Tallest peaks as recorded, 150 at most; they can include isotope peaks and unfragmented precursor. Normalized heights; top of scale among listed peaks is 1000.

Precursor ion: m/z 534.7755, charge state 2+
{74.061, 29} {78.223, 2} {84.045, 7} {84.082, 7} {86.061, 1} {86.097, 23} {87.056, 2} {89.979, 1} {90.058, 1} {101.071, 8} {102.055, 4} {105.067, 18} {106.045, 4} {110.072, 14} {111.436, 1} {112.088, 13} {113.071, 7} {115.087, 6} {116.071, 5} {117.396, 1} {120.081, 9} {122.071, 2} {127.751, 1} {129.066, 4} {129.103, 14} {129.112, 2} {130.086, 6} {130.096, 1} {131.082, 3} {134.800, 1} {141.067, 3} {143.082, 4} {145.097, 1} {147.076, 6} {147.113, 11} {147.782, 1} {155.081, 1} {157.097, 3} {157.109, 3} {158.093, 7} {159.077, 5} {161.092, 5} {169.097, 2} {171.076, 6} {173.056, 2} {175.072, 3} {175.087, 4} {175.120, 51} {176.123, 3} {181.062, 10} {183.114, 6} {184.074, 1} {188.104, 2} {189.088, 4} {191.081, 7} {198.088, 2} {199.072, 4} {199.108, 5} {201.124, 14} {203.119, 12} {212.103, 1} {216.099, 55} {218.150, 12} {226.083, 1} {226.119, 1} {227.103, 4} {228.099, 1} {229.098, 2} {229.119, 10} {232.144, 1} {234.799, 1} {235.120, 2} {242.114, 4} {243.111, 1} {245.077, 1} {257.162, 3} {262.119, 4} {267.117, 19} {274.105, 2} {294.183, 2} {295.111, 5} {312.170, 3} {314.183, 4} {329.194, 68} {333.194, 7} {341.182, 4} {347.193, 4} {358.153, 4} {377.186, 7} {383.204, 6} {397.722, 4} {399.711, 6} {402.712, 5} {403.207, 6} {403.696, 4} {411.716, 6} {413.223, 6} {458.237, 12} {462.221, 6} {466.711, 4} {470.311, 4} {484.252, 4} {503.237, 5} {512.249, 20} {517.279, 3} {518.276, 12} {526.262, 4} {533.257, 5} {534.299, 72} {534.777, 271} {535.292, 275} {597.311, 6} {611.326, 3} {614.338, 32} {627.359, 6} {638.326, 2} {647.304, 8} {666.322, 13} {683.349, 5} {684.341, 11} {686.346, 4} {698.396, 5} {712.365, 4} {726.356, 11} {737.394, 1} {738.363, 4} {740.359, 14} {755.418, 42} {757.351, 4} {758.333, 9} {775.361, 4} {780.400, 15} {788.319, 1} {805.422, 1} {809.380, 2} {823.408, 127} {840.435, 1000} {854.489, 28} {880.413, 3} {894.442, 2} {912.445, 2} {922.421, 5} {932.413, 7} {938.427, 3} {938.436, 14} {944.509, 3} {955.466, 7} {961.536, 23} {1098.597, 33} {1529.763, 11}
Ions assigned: y(1) = 175.120 | y(2) = 232.144 | y(3) = 329.194 | y(4) = 458.237 | y(5) = 614.338 | y(7) = 840.435 | y(8) = 955.466 | b(2) = 229.119 | b(6) = 740.359 | b(8) = 894.442 | y(1)-H2O = 157.109 | y(1)-NH3 = 158.093 | y(3)-NH3 = 312.170 | y(5)-NH3 = 597.311 | y(6)-NH3 = 726.356 | y(7)-NH3 = 823.408 | y(7)-H2O²⁺ = 411.716 | y(8)-NH3 = 938.436 | a(2) = 201.124 | a(6) = 712.365 | precursor-NH3²⁺ = 526.262 | precursor²⁺ = 534.777 | PG internal = 155.081 | PE-CO internal = 199.108 | PE internal = 227.103 | PER internal = 383.204 | PERE internal = 512.249 | PEREPG internal = 666.322 | Imm-E-H2O = 84.045 | Imm-L/I = 86.097 | Imm-E = 102.055 | Imm-R-NH3 = 112.088 | y(1) 13C = 176.123
Best candidate: LDPEREPGR [0.99]
Modifications: none; Chemical formula: C44H73N15O16; Bonds covered: 7 of 8; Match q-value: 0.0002; Protein match: Phospho-2-dehydro-3-deoxyheptonate aldolase (aroH2, A0ABY3Z8L0); Protein's organism: Streptomyces rimosus; Residues whose order the peaks leave open: P3-E4

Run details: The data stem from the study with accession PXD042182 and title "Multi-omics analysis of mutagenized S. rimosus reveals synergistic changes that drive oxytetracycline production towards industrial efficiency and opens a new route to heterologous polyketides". The sample analysed here came from Streptomyces rimosus subsp. rimosus. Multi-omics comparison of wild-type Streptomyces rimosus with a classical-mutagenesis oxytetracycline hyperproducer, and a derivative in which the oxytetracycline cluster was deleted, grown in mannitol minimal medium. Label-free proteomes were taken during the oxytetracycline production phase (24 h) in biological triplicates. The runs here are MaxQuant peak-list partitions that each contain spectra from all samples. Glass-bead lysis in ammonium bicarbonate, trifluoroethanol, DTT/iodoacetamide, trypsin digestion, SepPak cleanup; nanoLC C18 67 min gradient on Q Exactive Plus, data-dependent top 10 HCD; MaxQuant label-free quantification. Sample details: material: cells. Proteins were cut into peptides with trypsin. Note that fragments of known charge are reported as if singly charged.